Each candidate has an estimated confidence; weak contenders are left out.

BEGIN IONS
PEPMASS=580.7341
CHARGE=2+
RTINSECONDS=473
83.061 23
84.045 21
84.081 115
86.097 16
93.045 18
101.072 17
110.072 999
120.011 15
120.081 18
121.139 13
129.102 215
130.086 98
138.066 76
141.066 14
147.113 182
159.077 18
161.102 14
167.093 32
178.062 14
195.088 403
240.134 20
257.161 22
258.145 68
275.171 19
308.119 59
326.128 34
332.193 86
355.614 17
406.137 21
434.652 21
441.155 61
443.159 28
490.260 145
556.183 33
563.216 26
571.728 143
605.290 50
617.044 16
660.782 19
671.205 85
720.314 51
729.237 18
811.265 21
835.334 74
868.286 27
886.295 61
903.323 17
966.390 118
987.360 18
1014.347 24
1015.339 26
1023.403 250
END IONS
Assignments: 147.113 = y1 +K, 275.171 = y2 +Q, 332.193 = y3 +G, 490.260 = y5 +GT, 605.290 = y6 +D, 720.314 = y7 +D, 835.334 = y8 +D, 966.390 = y9 +M, 1023.403 = y10 +G, 195.088 = b2 +HG, 326.128 = b3 +M, 441.155 = b4 +D, 556.183 = b5 +D, 671.205 = b6 +D, 886.295 = b9 +GTG, 1014.347 = b10 +Q, 129.102 = y1-18, 130.086 = y1-17, 257.161 = y2-18, 258.145 = y2-17, 308.119 = b3-18, 355.614 = b7-18^2, 811.265 = b8-18, 406.137 = b8-18^2, 868.286 = b9-18, 434.652 = b9-18^2, 167.093 = a2, 571.728 = precursor-18^2, 141.066 = internal GT-18, 159.077 = internal GT, 84.045 = imm(Q-17), 84.081 = imm(K-17), 101.072 = imm(Q), 110.072 = imm(H)
Best candidate: HGMDDDGTGQK (99%)
Mods: none | Error: -2.4 ppm | Intensity explained: 90% | Bond coverage: 9 of 10 | Precursor neutral mass: 1159.454 Da

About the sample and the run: The sample derives from Homo sapiens. Conditions of this sample: material: peripheral blood mononuclear cell nuclear extract; treatment: none (nuclear proteome); extract: nuclear extract, FASP digest; method: label-free, SAX fractionation; fraction: SAX pH 8. Precursor fragmentation: HCD.